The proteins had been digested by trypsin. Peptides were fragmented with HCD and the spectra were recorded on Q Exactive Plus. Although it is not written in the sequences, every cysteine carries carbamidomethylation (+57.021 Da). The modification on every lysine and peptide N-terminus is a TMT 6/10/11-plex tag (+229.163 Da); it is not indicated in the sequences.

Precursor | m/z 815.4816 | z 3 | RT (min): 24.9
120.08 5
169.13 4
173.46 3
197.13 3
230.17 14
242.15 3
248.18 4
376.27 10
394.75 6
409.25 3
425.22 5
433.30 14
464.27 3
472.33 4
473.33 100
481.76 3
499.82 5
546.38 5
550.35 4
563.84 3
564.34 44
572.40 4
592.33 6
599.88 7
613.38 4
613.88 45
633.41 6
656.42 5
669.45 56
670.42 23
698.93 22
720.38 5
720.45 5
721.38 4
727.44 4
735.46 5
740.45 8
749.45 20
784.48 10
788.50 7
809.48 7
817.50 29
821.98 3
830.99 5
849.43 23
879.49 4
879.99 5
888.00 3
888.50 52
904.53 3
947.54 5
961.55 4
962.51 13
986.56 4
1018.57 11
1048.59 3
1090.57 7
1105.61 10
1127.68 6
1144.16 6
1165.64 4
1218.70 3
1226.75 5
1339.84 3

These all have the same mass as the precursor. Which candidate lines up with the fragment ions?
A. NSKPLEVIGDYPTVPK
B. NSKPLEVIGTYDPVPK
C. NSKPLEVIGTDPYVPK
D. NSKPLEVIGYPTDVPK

B

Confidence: 0.99
Ion assignments: 169.13: internal-PV-CO, 197.13: internal-PV, 230.17: intact tag, 376.27: y_1+, 394.75: b_3++, 473.33: y_2+, 499.82: b_5++, 564.34: b_6++, 572.40: y_3+, 613.88: b_7++, 669.45: y_4+, 670.42: b_8++, 698.93: b_9++, 740.45: b_10-H2O++, 749.45: b_10++, 784.48: y_5+, 788.50: b_3+, 809.48: parent-H2O+++, 821.98: b_11-H2O++, 830.99: b_11++, 879.49: b_12-H2O++, 879.99: b_12-H2O++ 13C, 888.50: b_12++, 947.54: y_6+, 986.56: b_14++, 1048.59: y_7+, 1105.61: y_8+, 1127.68: b_6+, 1218.70: y_9+, 1226.75: b_7+, 1339.84: b_8+